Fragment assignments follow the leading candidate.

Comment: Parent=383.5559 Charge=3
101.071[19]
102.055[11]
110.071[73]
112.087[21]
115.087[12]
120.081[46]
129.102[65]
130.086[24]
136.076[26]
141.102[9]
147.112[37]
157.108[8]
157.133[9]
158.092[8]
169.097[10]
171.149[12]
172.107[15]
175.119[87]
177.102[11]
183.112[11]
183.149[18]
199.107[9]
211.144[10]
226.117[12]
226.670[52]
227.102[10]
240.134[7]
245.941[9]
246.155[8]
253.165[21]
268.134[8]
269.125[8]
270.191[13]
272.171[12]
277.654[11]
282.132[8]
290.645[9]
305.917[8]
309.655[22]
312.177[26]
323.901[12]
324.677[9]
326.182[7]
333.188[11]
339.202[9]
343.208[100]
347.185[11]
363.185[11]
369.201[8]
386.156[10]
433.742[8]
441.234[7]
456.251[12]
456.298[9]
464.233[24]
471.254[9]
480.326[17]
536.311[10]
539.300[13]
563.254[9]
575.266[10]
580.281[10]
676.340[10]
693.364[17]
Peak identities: {"y(1) +R": 175.12, "y(2) +A": 246.16, "y(3) +P": 343.21, "y(3)^2": 172.11, "b(5)": 580.28, "b(5)^2": 290.65, "b(6) +L": 693.36, "b(6)^2": 347.19, "y(1)-18": 157.11, "y(1)-17": 158.09, "y(3)-17": 326.18, "b(2)-17": 240.13, "b(2)-18^2": 120.08, "b(5)-17": 563.25, "b(5)-17^2": 282.13, "b(6)-17": 676.34, "imm Q": 101.07, "imm E": 102.06, "imm H": 110.07, "imm R-17": 112.09}
Possible sequences:
* KQHGELLPAR - 99%
Error: -0.3 ppm | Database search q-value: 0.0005 | Observed mass: 1147.646 Da | Order not fixed by the main ion series: K1-E5

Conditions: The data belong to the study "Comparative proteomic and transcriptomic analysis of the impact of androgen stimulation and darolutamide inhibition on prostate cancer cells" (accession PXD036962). Sample origin: Homo sapiens. Sample details: strain: VCaP; material: prostate cancer cell line. Cleavage enzyme: trypsin. Which instrument and fragmentation? Q Exactive Plus and HCD.